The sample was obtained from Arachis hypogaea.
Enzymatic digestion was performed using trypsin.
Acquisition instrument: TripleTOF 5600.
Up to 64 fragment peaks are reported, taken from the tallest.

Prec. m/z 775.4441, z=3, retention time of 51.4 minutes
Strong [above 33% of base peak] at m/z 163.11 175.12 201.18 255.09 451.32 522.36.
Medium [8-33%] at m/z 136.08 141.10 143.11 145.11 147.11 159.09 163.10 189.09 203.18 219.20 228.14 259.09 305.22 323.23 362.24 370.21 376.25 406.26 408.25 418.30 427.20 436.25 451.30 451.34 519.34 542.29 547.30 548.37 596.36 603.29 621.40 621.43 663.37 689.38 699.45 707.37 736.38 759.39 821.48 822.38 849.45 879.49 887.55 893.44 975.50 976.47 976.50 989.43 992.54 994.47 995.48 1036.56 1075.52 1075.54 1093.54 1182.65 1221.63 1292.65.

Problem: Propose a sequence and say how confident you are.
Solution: (itraq8)-TWDDATVQALVQAVAK(itraq8) [0.99]

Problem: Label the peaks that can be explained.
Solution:
m/z 159.09: immonium W
m/z 370.21: QAVA internal
m/z 406.26: b1
m/z 451.32: y1
m/z 522.36: y2
m/z 621.43: y3
m/z 707.37: b3
m/z 822.38: b4
m/z 893.44: b5
m/z 976.47: b6-H2O
m/z 994.47: b6
m/z 1075.54: b7-H2O
m/z 1093.54: b7
m/z 1292.65: b9